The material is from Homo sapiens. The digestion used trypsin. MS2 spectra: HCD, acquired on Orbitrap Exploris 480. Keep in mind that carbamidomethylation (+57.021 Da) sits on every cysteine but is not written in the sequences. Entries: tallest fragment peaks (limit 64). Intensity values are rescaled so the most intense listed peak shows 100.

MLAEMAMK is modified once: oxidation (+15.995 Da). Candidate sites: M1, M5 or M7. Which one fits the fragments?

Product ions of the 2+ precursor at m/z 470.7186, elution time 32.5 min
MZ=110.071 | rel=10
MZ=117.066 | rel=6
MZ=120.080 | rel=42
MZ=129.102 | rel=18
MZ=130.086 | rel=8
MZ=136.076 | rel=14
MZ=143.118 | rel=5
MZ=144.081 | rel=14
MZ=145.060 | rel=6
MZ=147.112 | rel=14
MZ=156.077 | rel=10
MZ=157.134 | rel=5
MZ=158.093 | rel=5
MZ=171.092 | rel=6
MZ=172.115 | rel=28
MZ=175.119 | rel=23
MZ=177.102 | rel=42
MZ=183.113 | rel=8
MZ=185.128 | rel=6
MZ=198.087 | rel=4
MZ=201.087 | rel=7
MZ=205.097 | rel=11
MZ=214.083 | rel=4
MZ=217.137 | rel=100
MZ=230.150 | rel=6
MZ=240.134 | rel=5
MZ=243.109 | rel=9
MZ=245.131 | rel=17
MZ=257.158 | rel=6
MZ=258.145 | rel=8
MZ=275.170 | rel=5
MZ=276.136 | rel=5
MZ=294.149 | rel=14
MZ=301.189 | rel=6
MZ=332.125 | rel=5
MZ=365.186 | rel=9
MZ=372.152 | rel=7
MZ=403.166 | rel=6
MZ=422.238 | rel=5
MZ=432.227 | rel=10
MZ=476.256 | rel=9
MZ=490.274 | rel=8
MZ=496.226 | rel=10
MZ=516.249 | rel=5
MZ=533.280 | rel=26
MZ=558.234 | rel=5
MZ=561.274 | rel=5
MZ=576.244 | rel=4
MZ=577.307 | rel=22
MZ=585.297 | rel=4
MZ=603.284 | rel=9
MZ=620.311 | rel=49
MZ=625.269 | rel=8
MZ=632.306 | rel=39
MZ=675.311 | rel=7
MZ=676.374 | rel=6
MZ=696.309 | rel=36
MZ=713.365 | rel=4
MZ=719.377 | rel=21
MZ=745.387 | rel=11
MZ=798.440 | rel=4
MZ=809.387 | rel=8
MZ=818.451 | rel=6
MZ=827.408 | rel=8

The fragment evidence, y2 at 294.149, y3 at 365.186 and b5 at 576.244, agrees with M7 but not with M5. Looking at b2 at 245.131, y2 at 294.149 and y6 at 696.309, the match is with M7, not with M1. Result: site M7, MLAEMAM(+15.99)K.

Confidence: 99%
Assignments: [(147.112, "y1"), (294.149, "y2"), (365.186, "y3"), (496.226, "y4"), (625.269, "y5"), (696.309, "y6"), (809.387, "y7"), (245.131, "b2"), (576.244, "b5"), (129.102, "y1-H2O"), (130.086, "y1-NH3"), (230.150, "y2-CH4SO"), (276.136, "y2-H2O"), (301.189, "y3-CH4SO"), (432.227, "y4-CH4SO"), (632.306, "y6-CH4SO"), (745.387, "y7-CH4SO"), (558.234, "b5-H2O"), (217.137, "a2"), (332.125, "internal AEM"), (403.166, "internal AEMA")]